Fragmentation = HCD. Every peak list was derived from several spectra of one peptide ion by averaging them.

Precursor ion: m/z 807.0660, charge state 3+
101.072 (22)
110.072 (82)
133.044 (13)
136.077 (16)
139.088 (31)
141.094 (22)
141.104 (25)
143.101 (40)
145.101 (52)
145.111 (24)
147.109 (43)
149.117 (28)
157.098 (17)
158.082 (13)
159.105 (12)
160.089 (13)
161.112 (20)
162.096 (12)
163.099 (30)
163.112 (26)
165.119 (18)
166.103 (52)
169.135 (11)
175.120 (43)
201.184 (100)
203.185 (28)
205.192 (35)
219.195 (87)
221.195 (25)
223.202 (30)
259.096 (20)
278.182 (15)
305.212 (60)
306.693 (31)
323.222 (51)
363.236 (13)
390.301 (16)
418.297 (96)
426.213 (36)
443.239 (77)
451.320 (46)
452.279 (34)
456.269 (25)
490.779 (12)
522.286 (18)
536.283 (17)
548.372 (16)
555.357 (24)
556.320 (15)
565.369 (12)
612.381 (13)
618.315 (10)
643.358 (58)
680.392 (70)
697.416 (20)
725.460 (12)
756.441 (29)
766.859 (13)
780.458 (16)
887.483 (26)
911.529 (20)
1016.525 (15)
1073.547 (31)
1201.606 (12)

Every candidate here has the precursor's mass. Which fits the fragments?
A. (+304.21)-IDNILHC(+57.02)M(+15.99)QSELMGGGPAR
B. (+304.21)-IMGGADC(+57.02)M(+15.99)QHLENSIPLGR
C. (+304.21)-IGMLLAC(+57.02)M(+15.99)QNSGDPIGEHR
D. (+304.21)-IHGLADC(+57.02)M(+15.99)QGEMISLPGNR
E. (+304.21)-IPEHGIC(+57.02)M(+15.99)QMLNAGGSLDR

D
The number of matched b and y ions is 3 for A, 6 for B, 2 for C, 20 for D and 2 for E.

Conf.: firm, 99%
What each peak is: 418.297 [b1]; 110.072 [H immonium]; 443.239 [y4]; 305.212 [tag ion]; 643.358 [y6]; 175.120 [y1]; 426.213 [y4-NH3]; 306.693 [b3++]; 1073.547 [y10]; 756.441 [y7]; 887.483 [y8]; 456.269 [b6++]; 555.357 [b2]; 101.072 [Q immonium]; 911.529 [b6]; 536.283 [b7++]; 390.301 [a1]; 556.320 [y5]; 278.182 [b2++]; 1016.525 [y9]; 612.381 [b3]; 766.859 [b11++]; 133.044 [C(cam) immonium]; 363.236 [b4++]; 725.460 [b4]; 1201.606 [y11]